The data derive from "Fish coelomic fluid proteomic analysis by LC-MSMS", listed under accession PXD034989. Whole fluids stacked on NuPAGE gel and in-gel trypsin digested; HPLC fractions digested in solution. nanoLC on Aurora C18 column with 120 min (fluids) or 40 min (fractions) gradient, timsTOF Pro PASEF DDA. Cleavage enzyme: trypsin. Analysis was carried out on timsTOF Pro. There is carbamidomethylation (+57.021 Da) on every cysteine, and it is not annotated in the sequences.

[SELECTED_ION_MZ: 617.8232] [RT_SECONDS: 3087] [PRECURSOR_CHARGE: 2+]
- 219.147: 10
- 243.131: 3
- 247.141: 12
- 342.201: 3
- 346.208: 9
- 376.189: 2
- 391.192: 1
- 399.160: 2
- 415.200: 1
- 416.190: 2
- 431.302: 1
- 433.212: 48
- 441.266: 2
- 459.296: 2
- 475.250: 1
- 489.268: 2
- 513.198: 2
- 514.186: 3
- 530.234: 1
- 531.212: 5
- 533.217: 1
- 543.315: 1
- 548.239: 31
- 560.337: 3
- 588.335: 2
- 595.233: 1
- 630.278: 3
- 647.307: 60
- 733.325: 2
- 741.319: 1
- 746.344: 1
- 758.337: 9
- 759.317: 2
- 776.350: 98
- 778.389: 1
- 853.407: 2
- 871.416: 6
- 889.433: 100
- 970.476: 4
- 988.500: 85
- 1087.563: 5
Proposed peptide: FVVLEVDGSNR
Match probability: 99%
Other candidates: n/a
Modifications: none
Elemental formula: C54H87N15O18
Monoisotopic mass: 1233.6354 Da
Mass error: -2.8 ppm
Share of listed intensity explained: 95%
What each peak is: 889.433 = y(8); 776.350 = y(7); 988.500 = y(9); 647.307 = y(6); 433.212 = y(4); 548.239 = y(5); 247.141 = b(2); 219.147 = a(2); 758.337 = y(7)-18; 346.208 = b(3); 871.416 = y(8)-18; 1087.563 = y(10); 531.212 = y(5)-17; 630.278 = y(6)-17; 342.201 = int VLE; 243.131 = int LE; 560.337 = a(5); 416.190 = y(4)-17; 376.189 = y(3); 588.335 = b(5); 459.296 = b(4); 759.317 = y(7)-17; 441.266 = int VVLE; 530.234 = y(5)-18; 431.302 = a(4); 415.200 = y(4)-18